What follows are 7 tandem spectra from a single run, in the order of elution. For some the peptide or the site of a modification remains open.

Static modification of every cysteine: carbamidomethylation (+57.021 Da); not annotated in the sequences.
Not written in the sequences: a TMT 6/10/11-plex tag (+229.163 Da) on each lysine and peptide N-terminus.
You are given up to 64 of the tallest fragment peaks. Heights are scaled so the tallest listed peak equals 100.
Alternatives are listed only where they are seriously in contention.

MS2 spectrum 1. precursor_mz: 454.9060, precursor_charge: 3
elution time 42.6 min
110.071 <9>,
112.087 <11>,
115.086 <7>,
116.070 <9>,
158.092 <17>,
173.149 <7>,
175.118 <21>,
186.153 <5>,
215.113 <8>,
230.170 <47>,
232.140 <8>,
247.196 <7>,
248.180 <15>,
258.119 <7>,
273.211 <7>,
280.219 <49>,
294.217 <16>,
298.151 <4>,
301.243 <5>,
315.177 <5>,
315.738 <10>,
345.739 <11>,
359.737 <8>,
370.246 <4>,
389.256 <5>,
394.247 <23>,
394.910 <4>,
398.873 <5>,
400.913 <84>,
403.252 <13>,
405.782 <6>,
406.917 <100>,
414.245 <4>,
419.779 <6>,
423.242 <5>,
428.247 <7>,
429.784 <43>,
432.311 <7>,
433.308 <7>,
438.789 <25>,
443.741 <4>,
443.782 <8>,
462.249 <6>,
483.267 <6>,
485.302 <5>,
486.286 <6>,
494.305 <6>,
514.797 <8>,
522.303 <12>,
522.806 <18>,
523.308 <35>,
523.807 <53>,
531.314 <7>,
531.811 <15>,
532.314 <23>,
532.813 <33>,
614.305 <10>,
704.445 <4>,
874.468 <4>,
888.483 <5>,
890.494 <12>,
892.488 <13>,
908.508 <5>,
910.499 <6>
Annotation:
112.087 imm(R-NH3)
158.092 y1-NH3
175.118 y1
215.113 y2-NH3
230.170 tag ion
232.140 y2
294.217 b1++
315.177 y3-CH4SO
359.737 b2++
394.247 b3-H3PO4++
414.245 y4-CH4SO
443.782 b4-H3PO4++
Top candidate: KMS[Phospho]VM[Oxidation]GR (prob. 85%)

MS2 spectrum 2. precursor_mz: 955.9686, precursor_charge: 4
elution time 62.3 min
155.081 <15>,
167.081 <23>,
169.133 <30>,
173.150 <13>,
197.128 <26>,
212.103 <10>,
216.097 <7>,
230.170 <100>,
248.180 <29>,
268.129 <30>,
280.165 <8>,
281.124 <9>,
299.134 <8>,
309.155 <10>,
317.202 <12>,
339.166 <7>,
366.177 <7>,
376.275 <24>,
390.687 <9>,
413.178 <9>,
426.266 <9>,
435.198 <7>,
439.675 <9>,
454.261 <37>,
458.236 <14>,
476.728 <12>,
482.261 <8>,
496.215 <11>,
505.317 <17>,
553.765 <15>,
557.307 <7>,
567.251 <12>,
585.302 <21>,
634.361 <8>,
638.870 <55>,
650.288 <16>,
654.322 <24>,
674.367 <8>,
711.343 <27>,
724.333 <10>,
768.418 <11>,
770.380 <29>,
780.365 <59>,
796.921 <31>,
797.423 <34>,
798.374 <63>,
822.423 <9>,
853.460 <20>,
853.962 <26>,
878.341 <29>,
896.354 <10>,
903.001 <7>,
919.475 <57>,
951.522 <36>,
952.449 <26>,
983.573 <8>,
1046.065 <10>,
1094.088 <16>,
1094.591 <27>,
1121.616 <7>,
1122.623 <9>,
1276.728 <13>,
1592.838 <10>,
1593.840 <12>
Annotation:
155.081 int. PG
169.133 int. PV-CO
197.128 int. PV
212.103 int. GPG
216.097 int. NT
230.170 tag ion
299.134 int. GSPG
309.155 int. PGPG
317.202 b1
339.166 int. SPGP
366.177 int. PGPGG
376.275 y1
413.178 int. PGGSN
426.266 a2
439.675 b6-H2O++
454.261 b2
476.728 b8-H3PO4++
482.261 int. PSTPV
505.317 y2
553.765 b10-H3PO4++
557.307 a3
585.302 b3
634.361 y3
638.870 y7++
654.322 b4-H3PO4
711.343 b5-H3PO4
796.921 y11++
797.423 y11++ isotope
798.374 b6-H3PO4
822.423 y5
853.460 y12++
853.962 y12++ isotope
878.341 b6-H2O
896.354 b6
903.001 y13++
919.475 y6
951.522 y14++
952.449 b8-H3PO4
1094.088 y17++
1094.591 y17++ isotope
1276.728 y7
1592.838 y11
1593.840 y11 isotope
Top candidate: SHMS[Phospho]GSPGPGGSNTAPSTPVIGGSDKPGMEEK (prob. 60%) / SHMSGS[Phospho]PGPGGSNTAPSTPVIGGSDKPGMEEK (prob. 40%)
The peaks do not settle the modification site.

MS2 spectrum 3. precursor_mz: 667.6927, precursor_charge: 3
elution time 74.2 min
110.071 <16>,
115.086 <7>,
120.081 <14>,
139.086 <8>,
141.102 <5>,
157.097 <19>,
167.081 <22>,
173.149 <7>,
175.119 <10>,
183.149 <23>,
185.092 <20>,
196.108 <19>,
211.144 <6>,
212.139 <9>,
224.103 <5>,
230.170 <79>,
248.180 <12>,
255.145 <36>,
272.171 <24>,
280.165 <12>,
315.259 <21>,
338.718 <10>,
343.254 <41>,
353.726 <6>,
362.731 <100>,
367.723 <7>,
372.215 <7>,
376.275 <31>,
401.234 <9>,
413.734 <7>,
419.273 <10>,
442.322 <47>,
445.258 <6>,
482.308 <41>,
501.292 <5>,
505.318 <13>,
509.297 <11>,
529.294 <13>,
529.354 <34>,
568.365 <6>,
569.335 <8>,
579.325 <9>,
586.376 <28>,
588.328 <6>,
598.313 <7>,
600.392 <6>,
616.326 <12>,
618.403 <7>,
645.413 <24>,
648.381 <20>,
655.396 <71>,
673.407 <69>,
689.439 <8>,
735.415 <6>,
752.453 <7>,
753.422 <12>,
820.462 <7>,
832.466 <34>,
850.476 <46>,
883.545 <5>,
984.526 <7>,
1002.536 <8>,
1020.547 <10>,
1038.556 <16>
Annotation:
157.097 int. SP-CO
167.081 int. SP-H2O
175.119 y1
183.149 int. PI-CO
185.092 int. SP
211.144 int. PI
230.170 tag ion
255.145 y2-NH3
272.171 y2
315.259 a1
343.254 b1
442.322 b2
482.308 y4
529.354 b3
568.365 b4-H2O
569.335 y5
586.376 b4
645.413 a5
648.381 y6-H2O
655.396 b5-H2O
673.407 b5
735.415 y7-H2O
752.453 b6-H2O
753.422 y7
832.466 y8-H2O
850.476 y8
883.545 b7
1020.547 y10-H3PO4
Top candidate: IVSGSPIST[Phospho]PSPSPLPR (prob. 70%) / IVSGSPIS[Phospho]TPSPSPLPR (prob. 20%)
The peaks do not settle the modification site.

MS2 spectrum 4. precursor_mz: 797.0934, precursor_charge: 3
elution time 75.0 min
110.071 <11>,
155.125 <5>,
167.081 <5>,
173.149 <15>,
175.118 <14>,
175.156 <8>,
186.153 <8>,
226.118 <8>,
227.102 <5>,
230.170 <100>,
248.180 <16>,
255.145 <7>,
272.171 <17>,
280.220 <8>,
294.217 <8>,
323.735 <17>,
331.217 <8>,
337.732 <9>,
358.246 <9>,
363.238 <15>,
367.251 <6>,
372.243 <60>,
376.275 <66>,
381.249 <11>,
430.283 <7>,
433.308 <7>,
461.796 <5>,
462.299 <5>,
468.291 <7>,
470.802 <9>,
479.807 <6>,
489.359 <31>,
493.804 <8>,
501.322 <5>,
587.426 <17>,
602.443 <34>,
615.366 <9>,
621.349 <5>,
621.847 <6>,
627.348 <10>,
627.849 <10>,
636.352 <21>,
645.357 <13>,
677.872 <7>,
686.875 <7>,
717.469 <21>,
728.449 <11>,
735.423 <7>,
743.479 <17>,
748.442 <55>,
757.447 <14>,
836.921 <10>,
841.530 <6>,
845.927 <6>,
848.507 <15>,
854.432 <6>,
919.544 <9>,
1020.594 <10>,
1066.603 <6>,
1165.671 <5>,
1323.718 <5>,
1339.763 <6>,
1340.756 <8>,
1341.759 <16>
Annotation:
230.170 tag ion
294.217 b1++
337.732 b2++
372.243 b3-H3PO4++
376.275 y1
489.359 y2
587.426 b1
602.443 y3
636.352 b8-H3PO4++
686.875 b9-H3PO4++
717.469 y4
743.479 b3-H3PO4
848.507 y5
919.544 y6
1020.594 y7
Top candidate: KSS[Phospho]PQSTDTAMDLLK (prob. 60%) / KSSPQS[Phospho]TDTAMDLLK (prob. 20%) / KSSPQST[Phospho]DTAMDLLK (prob. 15%)
The peaks do not settle the modification site.

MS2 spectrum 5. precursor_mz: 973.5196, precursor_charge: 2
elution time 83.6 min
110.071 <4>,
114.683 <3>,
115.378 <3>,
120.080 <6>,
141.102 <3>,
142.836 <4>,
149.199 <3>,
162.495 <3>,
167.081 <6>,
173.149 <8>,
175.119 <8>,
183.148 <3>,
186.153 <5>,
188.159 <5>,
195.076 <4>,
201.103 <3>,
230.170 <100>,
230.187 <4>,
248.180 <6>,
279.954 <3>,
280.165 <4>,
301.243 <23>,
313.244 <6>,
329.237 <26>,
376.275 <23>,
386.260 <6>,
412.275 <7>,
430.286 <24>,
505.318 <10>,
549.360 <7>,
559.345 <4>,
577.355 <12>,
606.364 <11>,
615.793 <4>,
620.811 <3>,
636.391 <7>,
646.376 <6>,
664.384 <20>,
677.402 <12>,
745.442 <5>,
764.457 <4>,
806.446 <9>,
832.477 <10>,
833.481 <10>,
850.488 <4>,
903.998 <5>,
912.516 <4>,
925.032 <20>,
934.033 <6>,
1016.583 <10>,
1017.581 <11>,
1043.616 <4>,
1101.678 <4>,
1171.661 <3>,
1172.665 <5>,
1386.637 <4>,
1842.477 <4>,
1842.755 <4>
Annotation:
120.080 imm(F)
230.170 tag ion
301.243 a1
329.237 b1
376.275 y1
412.275 b2-H2O
430.286 b2
505.318 y2
549.360 a3
559.345 b3-H2O
577.355 b3
606.364 y3
636.391 a4
646.376 b4-H2O
664.384 b4
677.402 y4
745.442 b5-H2O
806.446 y5
832.477 b6-H3PO4
833.481 b6-H3PO4 isotope
1016.583 y7
1017.581 y7 isotope
1171.661 b9-H3PO4
Top candidate: VTFSVS[Phospho]PIEATEK (prob. 95%)

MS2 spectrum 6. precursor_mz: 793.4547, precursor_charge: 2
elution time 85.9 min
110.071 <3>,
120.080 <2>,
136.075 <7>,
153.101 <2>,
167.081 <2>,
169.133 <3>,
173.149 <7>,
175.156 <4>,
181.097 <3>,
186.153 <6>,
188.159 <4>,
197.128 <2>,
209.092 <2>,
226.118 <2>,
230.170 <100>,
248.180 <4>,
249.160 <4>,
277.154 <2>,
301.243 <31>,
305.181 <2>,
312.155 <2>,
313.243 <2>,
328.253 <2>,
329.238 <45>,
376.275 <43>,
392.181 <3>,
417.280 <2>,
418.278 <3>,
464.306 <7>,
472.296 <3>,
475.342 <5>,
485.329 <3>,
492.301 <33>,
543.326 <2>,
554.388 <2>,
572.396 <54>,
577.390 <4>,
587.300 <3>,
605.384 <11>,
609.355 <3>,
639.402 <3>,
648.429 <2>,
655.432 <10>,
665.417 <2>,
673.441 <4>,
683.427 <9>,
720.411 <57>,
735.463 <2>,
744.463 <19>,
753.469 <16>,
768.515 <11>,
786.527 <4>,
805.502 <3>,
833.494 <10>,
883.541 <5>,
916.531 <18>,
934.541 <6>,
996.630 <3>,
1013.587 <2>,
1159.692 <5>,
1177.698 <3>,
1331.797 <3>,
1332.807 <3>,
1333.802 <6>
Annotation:
136.075 imm(Y)
169.133 int. PV-CO
197.128 int. PV
230.170 tag ion
249.160 int. YL-CO
277.154 int. YL
301.243 a1
329.238 b1
376.275 y1
392.181 int. YLD
464.306 a2
475.342 y2
492.301 b2
554.388 y3-H2O
572.396 y3
577.390 a3
605.384 b3
655.432 y4-H3PO4
720.411 b4
744.463 prec-H3PO4++
768.515 y5-H3PO4
805.502 a5
833.494 b5
883.541 y6-H3PO4
916.531 b6-H3PO4
996.630 y7-H3PO4
1013.587 b7-H3PO4
1159.692 y8-H3PO4
Top candidate: VYLDLT[Phospho]PVK (prob. 99%)

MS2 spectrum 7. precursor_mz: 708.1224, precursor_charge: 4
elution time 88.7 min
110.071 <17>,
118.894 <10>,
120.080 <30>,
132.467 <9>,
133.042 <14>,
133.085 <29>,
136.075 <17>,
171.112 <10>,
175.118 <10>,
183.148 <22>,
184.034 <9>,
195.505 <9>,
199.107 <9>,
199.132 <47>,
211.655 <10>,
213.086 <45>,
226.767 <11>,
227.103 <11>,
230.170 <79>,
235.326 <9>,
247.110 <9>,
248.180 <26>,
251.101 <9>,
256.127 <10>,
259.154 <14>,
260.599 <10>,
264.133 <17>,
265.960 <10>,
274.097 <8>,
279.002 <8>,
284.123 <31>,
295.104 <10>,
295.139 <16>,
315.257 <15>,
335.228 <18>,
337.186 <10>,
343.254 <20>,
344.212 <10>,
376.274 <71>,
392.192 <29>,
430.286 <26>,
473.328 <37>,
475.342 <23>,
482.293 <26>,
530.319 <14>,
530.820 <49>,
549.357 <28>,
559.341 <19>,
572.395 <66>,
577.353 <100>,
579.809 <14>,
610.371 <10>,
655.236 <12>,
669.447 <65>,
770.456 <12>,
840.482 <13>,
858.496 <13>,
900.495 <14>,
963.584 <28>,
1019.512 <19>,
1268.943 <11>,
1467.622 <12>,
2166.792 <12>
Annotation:
120.080 imm(F)
133.042 imm(C(cam))
171.112 int. AV
199.107 int. TP
213.086 int. PD
230.170 tag ion
284.123 int. PDA
315.257 a1
335.228 y4++
343.254 b1
376.274 y1
430.286 b2
475.342 y2
482.293 y8-H3PO4++
530.820 y9-H3PO4++
549.357 a3
559.341 b3-H2O
572.395 y3
577.353 b3
579.809 y9++
669.447 y4
840.482 b6-H2O
858.496 b6
963.584 y8-H3PO4
Top candidate: ISFPPSCPDAVVATPPGAS[Phospho]PPVK (prob. 90%)

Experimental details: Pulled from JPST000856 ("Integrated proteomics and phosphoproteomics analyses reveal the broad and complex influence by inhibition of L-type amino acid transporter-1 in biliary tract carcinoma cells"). Sample source (organism): Homo sapiens. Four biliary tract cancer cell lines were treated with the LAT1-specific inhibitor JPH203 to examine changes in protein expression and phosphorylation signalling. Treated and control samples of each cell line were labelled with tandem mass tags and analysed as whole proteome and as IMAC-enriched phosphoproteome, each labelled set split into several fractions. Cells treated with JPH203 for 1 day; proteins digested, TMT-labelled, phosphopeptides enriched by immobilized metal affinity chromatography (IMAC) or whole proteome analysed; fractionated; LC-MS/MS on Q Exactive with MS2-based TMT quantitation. Experimental condition: strain: HuCCT1; material: biliary tract cancer cells; extract: IMAC phosphopeptide enrichment. Protease: trypsin. Acquired on Q Exactive.